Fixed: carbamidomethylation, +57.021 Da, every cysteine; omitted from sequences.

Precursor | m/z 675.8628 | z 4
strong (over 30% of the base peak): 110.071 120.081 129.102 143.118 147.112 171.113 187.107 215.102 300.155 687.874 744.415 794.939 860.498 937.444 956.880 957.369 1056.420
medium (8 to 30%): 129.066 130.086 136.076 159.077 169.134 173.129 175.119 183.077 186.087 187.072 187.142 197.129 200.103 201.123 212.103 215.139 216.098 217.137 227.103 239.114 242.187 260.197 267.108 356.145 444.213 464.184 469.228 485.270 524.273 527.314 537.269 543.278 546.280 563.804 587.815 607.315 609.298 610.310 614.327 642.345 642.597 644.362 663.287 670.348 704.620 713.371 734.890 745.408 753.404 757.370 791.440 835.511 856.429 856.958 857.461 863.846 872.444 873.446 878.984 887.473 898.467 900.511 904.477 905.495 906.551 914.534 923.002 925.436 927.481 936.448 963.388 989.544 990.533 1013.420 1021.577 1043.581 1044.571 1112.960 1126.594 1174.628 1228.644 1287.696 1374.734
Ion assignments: 129.102 -> y1-H2O | 130.086 -> y1-NH3 | 147.112 -> y1 | 187.107 -> a2 | 215.102 -> b2 | 242.187 -> y2-H2O | 260.197 -> y2 | 300.155 -> int EVA | 587.815 -> y10²⁺ | 607.315 -> b12²⁺ | 610.310 -> b6-H2O | 644.362 -> y11²⁺ | 687.874 -> y12²⁺ | 744.415 -> y13²⁺ | 753.404 -> y21³⁺ | 757.370 -> b7 | 794.939 -> y14²⁺ | 856.429 -> b8 | 878.984 -> y16-NH3²⁺ | 887.473 -> y16²⁺ | 914.534 -> y8 | 923.002 -> y17²⁺ | 927.481 -> b9 | 1043.581 -> y9 | 1174.628 -> y10 | 1287.696 -> y11 | 1374.734 -> y12
Candidate: DVVEKGEVAGQTLSLMEQLRGEALK, probability 99%
Modifications: none
Theoretical neutral mass: 2699.4164 Da
Error: +2.1 ppm
Precursor neutral mass: 2699.422 Da
Likely co-fragmented peptide: AQPNHDPNTHHCLCGADADLIMLGLATHEPNFTIIR [z=6] - 175.119 -> y1 | 200.103 -> b2 | 663.287 -> b6 | 860.498 -> y7 | 989.544 -> y8 | 1126.594 -> y9

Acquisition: The specimen is from Mus musculus. FASP digestion (TCEP reduction, iodoacetamide alkylation, trypsin/LysC), C18 StageTip desalting; nanoLC on 50 cm C18 column, 150 min gradient, Orbitrap Exploris 480, data-dependent HCD acquisition, label-free quantification. Protein digestion was performed with trypsin. Setup: Orbitrap Exploris 480, HCD.